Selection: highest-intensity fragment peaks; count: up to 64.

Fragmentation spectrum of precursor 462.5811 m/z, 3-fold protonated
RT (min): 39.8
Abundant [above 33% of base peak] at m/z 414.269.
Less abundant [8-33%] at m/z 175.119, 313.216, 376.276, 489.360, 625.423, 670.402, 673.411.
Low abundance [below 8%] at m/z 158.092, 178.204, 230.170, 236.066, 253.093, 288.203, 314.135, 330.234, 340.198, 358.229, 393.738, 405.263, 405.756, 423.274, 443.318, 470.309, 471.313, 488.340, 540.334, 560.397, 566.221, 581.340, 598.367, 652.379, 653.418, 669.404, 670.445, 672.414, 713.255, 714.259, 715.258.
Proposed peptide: DHPTDM[+15.9949]LALK[+229.1629]
ID confidence: probable, 85%
Calculated monoisotopic mass: 1384.7223 Da; Precursor error: -0.6 ppm; Explained intensity: 16%; Backbone bonds with an ion: 6 of 9; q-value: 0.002; Protein: Tetratricopeptide repeat protein 38 (Ttc38, A3KMP2); Location: 133-142; Precursor neutral mass: 1384.721 Da; Residues the ladder does not order: D1-H2, P3-D5
Annotated peaks: 230.17 (tag ion); 253.09 (b2); 376.28 (y1); 489.36 (y2); 560.40 (y3); 566.22 (b5); 713.26 (b6)

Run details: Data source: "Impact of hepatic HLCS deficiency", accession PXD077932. Organism of origin: Mus musculus. The sample was digested using trypsin. For these measurements the instrument was Orbitrap Fusion Lumos and fragmentation was done by HCD.